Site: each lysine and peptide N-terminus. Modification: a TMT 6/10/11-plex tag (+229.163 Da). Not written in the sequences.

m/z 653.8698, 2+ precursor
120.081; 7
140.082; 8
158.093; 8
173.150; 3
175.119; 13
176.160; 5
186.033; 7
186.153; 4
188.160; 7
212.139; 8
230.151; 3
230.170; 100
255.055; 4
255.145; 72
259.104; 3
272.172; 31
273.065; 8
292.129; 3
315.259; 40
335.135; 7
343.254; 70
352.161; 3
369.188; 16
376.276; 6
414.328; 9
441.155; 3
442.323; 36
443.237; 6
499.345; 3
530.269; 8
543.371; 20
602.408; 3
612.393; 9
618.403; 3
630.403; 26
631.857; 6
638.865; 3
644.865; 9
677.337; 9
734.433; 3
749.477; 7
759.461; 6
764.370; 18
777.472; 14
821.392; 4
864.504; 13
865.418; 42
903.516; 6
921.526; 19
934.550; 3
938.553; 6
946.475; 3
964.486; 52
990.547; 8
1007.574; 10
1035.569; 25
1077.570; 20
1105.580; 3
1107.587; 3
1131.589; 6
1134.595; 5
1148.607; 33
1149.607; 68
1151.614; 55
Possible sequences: {"LVTSFSGNPR": "99%"}
Precursor error: +0.5 ppm
Bond coverage: 9 of 9
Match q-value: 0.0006
Protein's organism: Drosophila melanogaster
Peak identities:
- immonium F, 120.081
- y1-17, 158.093
- y1, 175.119
- intact tag, 230.170
- y2-17, 255.145
- int. SGN, 259.104
- y2, 272.172
- int. FSG, 292.129
- a1, 315.259
- b1, 343.254
- y3-17, 369.188
- a2, 414.328
- b2, 442.323
- y4, 443.237
- y5, 530.269
- b3, 543.371
- a4, 602.408
- b4-18, 612.393
- b4, 630.403
- p-18(2+), 644.865
- y6, 677.337
- a5, 749.477
- b5-18, 759.461
- y7, 764.370
- b5, 777.472
- b6, 864.504
- y8, 865.418
- b7-18, 903.516
- b7, 921.526
- y9-18, 946.475
- y9, 964.486
- a8, 1007.574
- b8, 1035.569

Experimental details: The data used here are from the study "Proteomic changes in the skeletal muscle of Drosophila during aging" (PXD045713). The biological material was derived from Drosophila melanogaster. Recorded for this sample: run type: fraction series; strain: w1118; material: thorax (skeletal muscle), male; mixed conditions: age 1 week and 8 weeks; fraction: 7. Proteolytic enzyme: trypsin. How were the spectra acquired? On Orbitrap Fusion, using HCD.